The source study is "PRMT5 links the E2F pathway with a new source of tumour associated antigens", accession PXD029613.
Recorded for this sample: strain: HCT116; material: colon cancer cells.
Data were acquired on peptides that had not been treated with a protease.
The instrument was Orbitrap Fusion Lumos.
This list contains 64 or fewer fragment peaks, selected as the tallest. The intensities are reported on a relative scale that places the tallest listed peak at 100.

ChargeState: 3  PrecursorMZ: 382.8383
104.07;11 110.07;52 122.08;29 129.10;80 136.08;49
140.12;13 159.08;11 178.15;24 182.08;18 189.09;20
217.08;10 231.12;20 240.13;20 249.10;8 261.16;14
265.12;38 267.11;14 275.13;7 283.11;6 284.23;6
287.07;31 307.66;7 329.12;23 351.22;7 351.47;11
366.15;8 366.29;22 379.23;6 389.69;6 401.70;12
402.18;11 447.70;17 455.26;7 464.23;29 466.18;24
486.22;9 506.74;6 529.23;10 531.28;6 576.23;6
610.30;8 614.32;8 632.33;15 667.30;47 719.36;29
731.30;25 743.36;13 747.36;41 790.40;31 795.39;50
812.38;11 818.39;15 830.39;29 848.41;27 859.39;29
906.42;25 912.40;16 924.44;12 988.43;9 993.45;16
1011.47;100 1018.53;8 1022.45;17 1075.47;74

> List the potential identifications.
ASEKHQHM[+15.9949]Y (prob. 0.99)

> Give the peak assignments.
mz,ion
110.07,immonium H
136.08,immonium Y
159.08,b2
182.08,y1
265.12,y2-CH4SO
329.12,y2
366.15,y5^2+
402.18,y3-CH4SO
466.18,y3
529.23,y8-H2O^2+
531.28,internal-KHQH
576.23,y4-H2O
667.30,y5-CH4SO
731.30,y5
790.40,a7
795.39,y6-CH4SO
818.39,b7
859.39,y6
924.44,y7-CH4SO
988.43,y7
1011.47,y8-CH4SO
1075.47,y8

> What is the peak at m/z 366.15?
The peak at m/z 366.15 is assigned to y5^2+, which represents the last 5 residues (HQHMY), charge 2+.

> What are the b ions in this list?
b2 and b7.

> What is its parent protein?
Carnitine O-palmitoyltransferase 1, liver isoform (CPT1A, P50416), residues 636 to 644.